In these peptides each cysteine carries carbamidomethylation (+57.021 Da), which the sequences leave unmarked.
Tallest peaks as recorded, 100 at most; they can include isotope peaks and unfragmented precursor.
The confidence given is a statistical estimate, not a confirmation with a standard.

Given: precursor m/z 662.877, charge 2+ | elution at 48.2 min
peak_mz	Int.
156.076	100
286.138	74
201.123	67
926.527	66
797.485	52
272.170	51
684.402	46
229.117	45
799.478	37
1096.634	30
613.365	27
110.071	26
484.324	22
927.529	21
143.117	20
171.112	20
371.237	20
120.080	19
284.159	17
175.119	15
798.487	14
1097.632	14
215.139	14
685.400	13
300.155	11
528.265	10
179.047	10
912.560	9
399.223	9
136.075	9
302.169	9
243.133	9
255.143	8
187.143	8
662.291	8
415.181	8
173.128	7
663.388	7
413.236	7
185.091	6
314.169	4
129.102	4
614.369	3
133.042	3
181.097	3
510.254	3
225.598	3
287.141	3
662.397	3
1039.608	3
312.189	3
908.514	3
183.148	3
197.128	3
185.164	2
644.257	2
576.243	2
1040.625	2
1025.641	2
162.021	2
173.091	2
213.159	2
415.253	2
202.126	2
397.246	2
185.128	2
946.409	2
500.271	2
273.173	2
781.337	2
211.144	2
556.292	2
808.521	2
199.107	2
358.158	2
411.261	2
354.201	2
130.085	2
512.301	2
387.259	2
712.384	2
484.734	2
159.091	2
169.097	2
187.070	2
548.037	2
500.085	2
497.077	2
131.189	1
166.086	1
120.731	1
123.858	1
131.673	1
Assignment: DLGLELAELVPR
Probability: 99%
Monoisotopic mass: 1323.7398 Da
Stretches of unproven order: D1-L2
Fragment annotation: 175.119: y_1, 272.170: y_2, 371.237: y_3, 484.324: y_4, 613.365: y_5, 684.402: y_6, 797.485: y_7, 926.527: y_8, 1039.608: y_9, 1096.634: y_10, 229.117: b_2, 286.138: b_3, 399.223: b_4, 528.265: b_5, 712.384: b_7, 255.143: y_2-NH3, 908.514: y_8-H2O, 510.254: b_5-H2O, 201.123: a_2, 500.271: a_5, 143.117: int LG-CO, 171.112: int LG, 185.128: int LA, 185.164: int LV-CO, 197.128: int VP, 213.159: int LV, 215.139: int LE-CO, 243.133: int LE, 300.155: int GLE, 314.169: int ELA, 413.236: int LGLE, 202.126: a_2 isotope, 273.173: y_2 isotope, 287.141: b_3 isotope, 614.369: y_5 isotope, 685.400: y_6 isotope, 798.487: y_7 isotope, 927.529: y_8 isotope, 1097.632: y_10 isotope

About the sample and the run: Origin (species): Homo sapiens. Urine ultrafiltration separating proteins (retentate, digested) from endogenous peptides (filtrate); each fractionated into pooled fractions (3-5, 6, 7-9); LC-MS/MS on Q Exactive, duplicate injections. Recorded for this sample: material: urine; clinical group: healthy; extract: protein fraction (ultrafiltration retentate, digested); fraction: fraction 3-5; method: LC-MS/MS, Q Exactive. Ion dissociation was performed by HCD.